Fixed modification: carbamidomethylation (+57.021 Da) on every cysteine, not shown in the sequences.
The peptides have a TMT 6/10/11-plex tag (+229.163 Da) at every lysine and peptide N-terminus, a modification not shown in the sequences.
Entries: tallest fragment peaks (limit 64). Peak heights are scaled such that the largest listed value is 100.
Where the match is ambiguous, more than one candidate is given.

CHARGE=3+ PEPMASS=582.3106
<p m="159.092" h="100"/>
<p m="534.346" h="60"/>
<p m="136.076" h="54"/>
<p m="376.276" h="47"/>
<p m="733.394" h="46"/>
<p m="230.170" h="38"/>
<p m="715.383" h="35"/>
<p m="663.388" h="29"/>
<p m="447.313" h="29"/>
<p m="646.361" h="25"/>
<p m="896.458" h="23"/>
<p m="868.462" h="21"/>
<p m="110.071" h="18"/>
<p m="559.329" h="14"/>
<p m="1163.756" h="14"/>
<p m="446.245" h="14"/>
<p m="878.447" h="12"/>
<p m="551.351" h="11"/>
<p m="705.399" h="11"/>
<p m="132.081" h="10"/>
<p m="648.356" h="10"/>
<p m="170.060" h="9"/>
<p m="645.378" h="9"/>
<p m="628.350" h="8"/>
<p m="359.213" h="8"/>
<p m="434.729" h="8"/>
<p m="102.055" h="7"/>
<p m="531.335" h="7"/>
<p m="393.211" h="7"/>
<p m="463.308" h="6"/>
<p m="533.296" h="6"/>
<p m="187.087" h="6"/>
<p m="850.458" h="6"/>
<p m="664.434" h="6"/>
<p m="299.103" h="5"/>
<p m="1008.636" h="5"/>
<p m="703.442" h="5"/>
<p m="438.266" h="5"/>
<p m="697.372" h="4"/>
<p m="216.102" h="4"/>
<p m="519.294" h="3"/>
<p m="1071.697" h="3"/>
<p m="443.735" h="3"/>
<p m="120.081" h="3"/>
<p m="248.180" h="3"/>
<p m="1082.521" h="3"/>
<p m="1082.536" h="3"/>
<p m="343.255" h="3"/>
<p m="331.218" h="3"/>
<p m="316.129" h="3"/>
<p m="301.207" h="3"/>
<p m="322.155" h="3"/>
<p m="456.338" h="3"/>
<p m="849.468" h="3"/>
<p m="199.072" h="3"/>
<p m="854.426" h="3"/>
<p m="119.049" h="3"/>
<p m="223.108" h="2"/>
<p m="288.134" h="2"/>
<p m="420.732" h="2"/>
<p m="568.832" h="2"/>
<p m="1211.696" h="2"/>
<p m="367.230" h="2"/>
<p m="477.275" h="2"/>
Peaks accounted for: [(102.055, "imm E"), (136.076, "imm Y"), (159.092, "imm W"), (230.170, "cleaved tag"), (288.134, "int WE-CO"), (316.129, "int WE"), (331.218, "a1"), (359.213, "b1"), (376.276, "y1"), (446.245, "b2"), (447.313, "y2"), (531.335, "a3"), (534.346, "y3"), (559.329, "b3"), (628.350, "b4-H2O"), (645.378, "y4-H2O"), (646.361, "b4"), (663.388, "y4"), (705.399, "a5"), (715.383, "b5-H2O"), (733.394, "b5"), (849.468, "y5"), (868.462, "a6"), (878.447, "b6-H2O"), (896.458, "b6"), (1082.536, "b7")]
First choice: ESLSSYWESAK [99%]
Modifications: only the fixed ones
Calculated mass: 1743.9085 Da
Mass error: +0.8 ppm
Intensity explained: 76%
Cleavages seen: 10 of 10
Taxon: Homo sapiens

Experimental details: The sample was sourced from Homo sapiens. Conditions of this sample: material: esophageal biopsy; multiplexed: Barrett's esophagus, paired adjacent normal and non-Barrett's control biopsies. Digestion enzyme: trypsin. The mass spectrometer was Q Exactive HF-X. These are deconvoluted peaks, so an ion of higher charge, the precursor included, can appear at its 1+ m/z.